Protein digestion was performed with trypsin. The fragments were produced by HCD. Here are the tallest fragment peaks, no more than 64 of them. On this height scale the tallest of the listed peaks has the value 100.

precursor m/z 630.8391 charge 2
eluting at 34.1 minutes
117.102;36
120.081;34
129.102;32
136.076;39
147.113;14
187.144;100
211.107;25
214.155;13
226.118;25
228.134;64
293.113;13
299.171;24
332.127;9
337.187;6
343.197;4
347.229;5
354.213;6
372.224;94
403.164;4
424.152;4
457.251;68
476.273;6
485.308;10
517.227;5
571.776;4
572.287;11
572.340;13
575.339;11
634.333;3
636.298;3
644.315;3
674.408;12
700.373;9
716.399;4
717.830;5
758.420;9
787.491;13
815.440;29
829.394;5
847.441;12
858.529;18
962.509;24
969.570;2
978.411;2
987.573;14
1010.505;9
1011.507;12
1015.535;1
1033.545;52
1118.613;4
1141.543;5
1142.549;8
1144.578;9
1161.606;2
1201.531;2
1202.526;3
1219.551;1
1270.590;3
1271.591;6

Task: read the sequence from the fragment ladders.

Neutral mass 1259.664 Da (precursor m/z 630.8391, 2+).

With water plus a proton (19.018) as the starting point, the y ladder from the C-terminus reads:
y1 147.113: +128.095 = K
y3 372.224: +225.111 = a gap that fits P + Q (order open)
y4 485.308: +113.084 = L/I
y5 572.340: +87.032 = S
y6 758.420: +186.080 = W
y7 815.440: +57.020 = G
y8 962.509: +147.069 = F
y9 1033.545: +71.036 = A
y10 1161.606: +128.061 = Q
From the end of the y ladder to the whole peptide (MH+): 99.06 = V

For the b series, read from the N-terminus and start from a proton (1.007):
b2 228.134: +227.127 = a gap that fits A + R, or L/I + N, or Q + V (order open)
b3 299.171: +71.037 = A

Result: VQAFGWSL[gap 225.111]K, incomplete where a mass is shown. Any L could be I.

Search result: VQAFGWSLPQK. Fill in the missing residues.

225.111 = PQ (calculated 225.111)
Whole peptide: calculated 1259.666 Da, measured 1259.664.

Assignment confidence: 0.99
Fragment annotation:
mz,ion
147.113,y1
372.224,y3
485.308,y4
572.340,y5
758.420,y6
815.440,y7
962.509,y8
1033.545,y9
1161.606,y10
228.134,b2
299.171,b3
129.102,y1-H2O
354.213,y3-H2O
1015.535,y9-H2O
1144.578,y10-NH3
211.107,b2-NH3
226.118,int. PQ
120.081,imm. F